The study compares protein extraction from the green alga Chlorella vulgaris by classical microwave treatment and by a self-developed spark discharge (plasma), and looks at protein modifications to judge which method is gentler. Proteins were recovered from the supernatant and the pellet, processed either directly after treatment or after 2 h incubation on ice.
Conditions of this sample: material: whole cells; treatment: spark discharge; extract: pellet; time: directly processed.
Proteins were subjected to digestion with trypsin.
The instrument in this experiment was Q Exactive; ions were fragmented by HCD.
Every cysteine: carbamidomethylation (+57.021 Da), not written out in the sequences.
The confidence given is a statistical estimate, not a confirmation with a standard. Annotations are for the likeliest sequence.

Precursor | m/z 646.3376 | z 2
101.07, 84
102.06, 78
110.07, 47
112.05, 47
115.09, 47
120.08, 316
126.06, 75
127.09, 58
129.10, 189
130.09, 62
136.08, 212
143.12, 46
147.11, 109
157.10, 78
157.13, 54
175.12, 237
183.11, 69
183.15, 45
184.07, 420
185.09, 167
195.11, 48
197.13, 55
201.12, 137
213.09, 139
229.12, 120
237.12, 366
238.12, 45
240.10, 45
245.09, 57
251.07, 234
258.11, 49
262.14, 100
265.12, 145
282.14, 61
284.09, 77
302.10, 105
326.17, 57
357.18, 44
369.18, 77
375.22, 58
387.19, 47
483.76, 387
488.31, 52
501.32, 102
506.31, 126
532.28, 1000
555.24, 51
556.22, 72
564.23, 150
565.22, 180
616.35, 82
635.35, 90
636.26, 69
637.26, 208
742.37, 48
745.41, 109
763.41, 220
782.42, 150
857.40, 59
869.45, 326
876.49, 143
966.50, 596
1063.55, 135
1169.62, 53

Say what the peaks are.
175.12 y1 +R | 506.31 y4 +ALF | 635.35 y5 +E | 782.42 y6 +F | 869.45 y7 +S | 966.50 y8 +P | 483.76 y8++ | 1063.55 y9 +P | 532.28 y9++ | 229.12 b2 +LD | 326.17 b3 +P | 857.40 b8 | 201.12 a2 | 157.10 internal PS-CO | 185.09 internal PS | 195.11 internal PP | 213.09 internal DP | 282.14 internal PPS | 102.06 imm E | 120.08 imm F

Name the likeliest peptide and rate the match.
LDPPSFEALFR (prob. 99%)

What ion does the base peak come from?
The ion at m/z 532.28 is y9++, corresponding to the last 9 residues (PPSFEALFR), charge 2+.

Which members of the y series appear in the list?
y1, y4, y5, y6, y7, y8 and y9.

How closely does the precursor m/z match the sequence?
m/z (calc) = 646.3377; error = -0.1 ppm.